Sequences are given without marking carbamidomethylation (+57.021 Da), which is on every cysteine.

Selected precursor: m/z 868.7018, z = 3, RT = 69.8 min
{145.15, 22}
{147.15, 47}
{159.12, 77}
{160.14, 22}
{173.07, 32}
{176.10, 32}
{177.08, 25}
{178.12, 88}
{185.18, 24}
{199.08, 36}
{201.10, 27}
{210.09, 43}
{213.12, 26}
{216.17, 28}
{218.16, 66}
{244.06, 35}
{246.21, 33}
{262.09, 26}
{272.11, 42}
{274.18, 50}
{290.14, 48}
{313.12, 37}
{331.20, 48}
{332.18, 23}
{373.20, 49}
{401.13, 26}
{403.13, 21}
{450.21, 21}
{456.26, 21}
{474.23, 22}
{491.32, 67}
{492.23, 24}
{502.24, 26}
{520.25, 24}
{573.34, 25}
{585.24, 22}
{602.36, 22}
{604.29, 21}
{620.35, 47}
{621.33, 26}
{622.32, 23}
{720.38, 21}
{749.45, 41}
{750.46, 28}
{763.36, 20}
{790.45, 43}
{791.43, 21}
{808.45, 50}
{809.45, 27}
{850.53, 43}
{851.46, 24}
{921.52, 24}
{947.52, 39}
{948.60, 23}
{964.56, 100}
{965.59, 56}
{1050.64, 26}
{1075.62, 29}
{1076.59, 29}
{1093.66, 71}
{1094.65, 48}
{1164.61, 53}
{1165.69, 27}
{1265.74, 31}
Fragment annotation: [(147.15, "y1"), (159.12, "imm. W"), (201.10, "y2-NH3"), (218.16, "y2"), (246.21, "a2"), (274.18, "b2"), (331.20, "b3 or y3"), (491.32, "y4"), (492.23, "y4 13C"), (602.36, "y5-H2O"), (620.35, "y5"), (621.33, "y5 13C"), (749.45, "y6"), (808.45, "b8"), (809.45, "b8 13C"), (850.53, "y7"), (851.46, "y7 13C"), (921.52, "b9"), (964.56, "y8"), (965.59, "y8 13C"), (1050.64, "b10"), (1075.62, "y9-H2O"), (1093.66, "y9"), (1094.65, "y9 13C"), (1164.61, "y10"), (1165.69, "y10 13C"), (1265.74, "y11")]
Proposed sequence: WSGFSDGAIECETAENTEECIAK, probability 99%
Modified residues: only the fixed ones
Calculated mass: 2603.0792 Da
Explained intensity: 51%
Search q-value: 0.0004
Neutral mass: 2603.084 Da
Order not fixed by the main ion series: W1-S2, G3-A8, C11-E12, C20-I21

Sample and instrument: enzyme=trypsin. Fragmentation was done with HCD. Expect fragment mass errors of up to 0.5 m/z.